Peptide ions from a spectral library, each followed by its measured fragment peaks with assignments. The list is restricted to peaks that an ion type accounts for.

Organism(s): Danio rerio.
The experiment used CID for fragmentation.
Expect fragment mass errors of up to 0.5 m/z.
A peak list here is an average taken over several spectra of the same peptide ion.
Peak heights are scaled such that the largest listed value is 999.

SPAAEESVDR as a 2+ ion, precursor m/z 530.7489
175.00 → 124 y1, 185.00 → 124 b2, 290.20 → 163 y2, 309.20 → 120 b4-H2O, 327.20 → 248 b4, 389.20 → 163 y3, 438.20 → 132 b5-H2O, 438.80 → 92 y8(2+), 456.20 → 196 b5, 476.40 → 550 y4,
477.20 → 132 y4 isotope, 487.20 → 335 y9(2+), 521.80 → 408 parent-H2O(2+), 585.40 → 129 b6, 605.40 → 512 y5, 606.40 → 153 y5 isotope, 716.40 → 171 y6-H2O, 734.40 → 999 y6, 735.40 → 365 y6 isotope, 805.40 → 679 y7,
806.40 → 250 y7 isotope, 876.40 → 430 y8, 877.40 → 178 y8 isotope, 886.40 → 100 b9
Confidence: firm

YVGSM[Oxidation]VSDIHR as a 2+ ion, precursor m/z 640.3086
234.80 → 156 a2, 311.80 → 146 y2, 425.00 → 204 y3, 509.00 → 999 y9(2+), 540.00 → 122 y4, 554.00 → 140 b5, 558.60 → 133 y10(2+), 627.20 → 456 y5, 631.00 → 563 parent-H2O(2+), 635.00 → 88 b6-H2O,
726.20 → 336 y6, 855.00 → 121 b8, 873.20 → 176 y7, 968.20 → 90 b9, 1017.20 → 411 y9, 1105.40 → 204 b10, 1106.40 → 91 b10 isotope
Confidence: firm